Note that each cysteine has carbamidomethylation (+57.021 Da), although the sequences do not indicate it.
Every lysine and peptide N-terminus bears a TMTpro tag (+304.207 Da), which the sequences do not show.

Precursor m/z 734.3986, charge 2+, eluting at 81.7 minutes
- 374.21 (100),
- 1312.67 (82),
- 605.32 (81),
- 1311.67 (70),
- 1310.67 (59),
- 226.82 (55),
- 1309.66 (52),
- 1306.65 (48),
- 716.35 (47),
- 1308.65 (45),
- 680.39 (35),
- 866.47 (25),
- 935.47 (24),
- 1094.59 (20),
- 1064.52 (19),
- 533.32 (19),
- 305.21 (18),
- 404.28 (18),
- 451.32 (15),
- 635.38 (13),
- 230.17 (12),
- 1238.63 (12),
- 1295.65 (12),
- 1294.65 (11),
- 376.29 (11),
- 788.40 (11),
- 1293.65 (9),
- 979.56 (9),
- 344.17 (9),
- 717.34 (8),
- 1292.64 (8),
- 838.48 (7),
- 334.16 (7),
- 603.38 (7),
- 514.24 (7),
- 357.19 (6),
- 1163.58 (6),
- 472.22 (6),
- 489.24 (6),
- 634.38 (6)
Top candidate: VEFWLDQAR - confident, 99%
Chemical formula: C62[13C]7H103N15[15N]2O18
Mass error: -1.1 ppm
Matched intensity: 33%
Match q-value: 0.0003
Protein match: Predicted Zn-dependent protease (Bd0699, Q6MPY9)
Protein positions: 104-112
Precursor neutral mass: 1466.783 Da
Order not shown by the fragments: Q7-R9
Explained peaks:
  305.21 whole tag
  357.19 y3-NH3
  374.21 y3
  376.29 a1
  404.28 b1
  472.22 y4-NH3
  489.24 y4
  533.32 b2
  680.39 b3
  788.40 y6
  838.48 a4
  866.47 b4
  935.47 y7
  979.56 b5
  1064.52 y8
  1094.59 b6

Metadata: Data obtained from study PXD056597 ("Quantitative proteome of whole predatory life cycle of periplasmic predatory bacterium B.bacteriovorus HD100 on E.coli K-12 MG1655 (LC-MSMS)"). Sample origin: Bdellovibrio bacteriovorus HD100. Sample conditions: strain: HD100 and K-12 MG1655; material: cell pellet; genotype: wild type; medium: Ca/HEPES buffer. Proteins were subjected to digestion with trypsin. Recorded on Orbitrap Fusion Lumos.